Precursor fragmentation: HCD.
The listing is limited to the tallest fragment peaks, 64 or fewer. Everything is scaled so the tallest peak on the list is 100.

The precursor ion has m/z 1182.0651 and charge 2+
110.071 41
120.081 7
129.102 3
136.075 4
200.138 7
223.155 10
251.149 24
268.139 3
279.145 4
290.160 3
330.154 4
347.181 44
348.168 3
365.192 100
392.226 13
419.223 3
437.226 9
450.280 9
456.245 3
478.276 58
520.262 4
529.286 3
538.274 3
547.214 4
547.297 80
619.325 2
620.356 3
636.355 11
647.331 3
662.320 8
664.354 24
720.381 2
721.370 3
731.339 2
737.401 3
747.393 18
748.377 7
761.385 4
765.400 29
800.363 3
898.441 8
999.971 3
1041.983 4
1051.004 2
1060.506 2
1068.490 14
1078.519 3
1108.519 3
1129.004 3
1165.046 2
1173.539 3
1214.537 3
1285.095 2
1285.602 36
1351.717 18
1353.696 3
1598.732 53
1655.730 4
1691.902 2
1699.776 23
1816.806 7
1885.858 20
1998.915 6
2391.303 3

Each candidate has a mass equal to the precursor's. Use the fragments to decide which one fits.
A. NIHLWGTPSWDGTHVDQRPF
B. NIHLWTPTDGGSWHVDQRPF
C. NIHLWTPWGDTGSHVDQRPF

NIHLWTPTDGGSWHVDQRPF, choice B. Matched b and y ions: 15 for A, 18 for B and 16 for C.

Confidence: confident
Annotation: 547.297 -> y4 | 662.320 -> y5 | 761.385 -> y6 | 898.441 -> y7 | 1285.602 -> y11 | 1598.732 -> y14 | 1699.776 -> y15 | 1885.858 -> y16 | 1998.915 -> y17 | 999.971 -> y17++ | 1068.490 -> y18++ | 365.192 -> b3 | 478.276 -> b4 | 664.354 -> b5 | 765.400 -> b6 | 1078.519 -> b9 | 1816.806 -> b16 | 1051.004 -> b18++ | 529.286 -> y4-H2O | 347.181 -> b3-H2O | 348.168 -> b3-NH3 | 647.331 -> b5-NH3 | 747.393 -> b6-H2O | 748.377 -> b6-NH3 | 1060.506 -> b9-H2O | 1041.983 -> b18-H2O++ | 200.138 -> a2 | 450.280 -> a4 | 636.355 -> a5 | 737.401 -> a6 | 1173.539 -> precursor-NH3++ | 223.155 -> int IH-CO | 251.149 -> int IH | 437.226 -> int HLW | 538.274 -> int HLWT | 110.071 -> imm H | 120.081 -> imm F